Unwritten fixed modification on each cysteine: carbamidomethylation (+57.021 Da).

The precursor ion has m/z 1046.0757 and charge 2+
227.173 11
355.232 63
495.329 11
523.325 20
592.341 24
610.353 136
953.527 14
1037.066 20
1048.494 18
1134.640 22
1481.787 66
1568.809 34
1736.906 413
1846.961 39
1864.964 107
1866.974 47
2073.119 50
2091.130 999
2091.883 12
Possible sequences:
  LLQPASPYSPTFSELTIVK, probability 90%
Modified residues: none
Chemical formula: C98H155N21O29
Error: +3.3 ppm
Share of listed intensity explained: 93%
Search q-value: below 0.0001
Protein match: Alpha-2-macroglobulin-like (LOC109108327, A0A8C1N7A8)
Residues whose order the peaks leave open: P4-A5, P7-S9, P10-K19
Marked peaks:
mz,ion
1134.64,y10
1481.79,y13
1568.81,y14
1736.91,y16
1864.96,y17
227.17,b2
355.23,b3
523.33,b5
610.35,b6
1846.96,y17-H2O
592.34,b6-H2O
495.33,a5
1037.07,precursor-H2O++
2091.13,precursor

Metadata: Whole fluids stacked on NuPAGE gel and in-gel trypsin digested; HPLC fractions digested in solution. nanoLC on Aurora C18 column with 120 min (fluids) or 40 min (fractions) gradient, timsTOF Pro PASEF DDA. Peptides were produced with trypsin as the protease. Recorded on timsTOF Pro.